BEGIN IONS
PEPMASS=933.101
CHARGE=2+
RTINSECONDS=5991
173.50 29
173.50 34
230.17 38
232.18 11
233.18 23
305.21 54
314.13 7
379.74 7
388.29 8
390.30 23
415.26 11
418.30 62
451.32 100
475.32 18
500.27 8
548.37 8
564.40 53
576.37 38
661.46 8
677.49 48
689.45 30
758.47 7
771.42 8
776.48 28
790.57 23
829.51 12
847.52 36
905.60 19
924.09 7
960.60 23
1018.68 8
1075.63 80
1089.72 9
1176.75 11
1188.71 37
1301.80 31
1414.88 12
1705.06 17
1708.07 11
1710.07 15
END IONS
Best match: [TMTpro]-LGTLSALDILIK[TMTpro]
ID confidence: confident
Formula: C74[13C]14H155N15[15N]4O23; Calculated mass: 1864.1894 Da; Matched intensity: 78%; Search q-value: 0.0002; From protein: Cullin-associated NEDD8-dissociated protein 1 (Cand1, P97536); Residues: 668-679; Residues the ladder does not order: none
Marked peaks: 451.32 is y1 | 564.40 is y2 | 677.49 is y3 | 790.57 is y4 | 905.60 is y5 | 1018.68 is y6 | 1089.72 is y7 | 1176.75 is y8 | 418.30 is b1 | 475.32 is b2 | 576.37 is b3 | 689.45 is b4 | 776.48 is b5 | 847.52 is b6 | 960.60 is b7 | 1075.63 is b8 | 1188.71 is b9 | 1301.80 is b10 | 1414.88 is b11 | 758.47 is b5-H2O | 829.51 is b6-H2O | 390.30 is a1 | 548.37 is a3 | 661.46 is a4 | 924.09 is precursor-H2O^2 | 305.21 is cleaved tag

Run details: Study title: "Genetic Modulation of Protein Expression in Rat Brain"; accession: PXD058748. Sample from Rattus norvegicus. The protease used was trypsin. The spectra come from Orbitrap Fusion, and fragmentation was by HCD.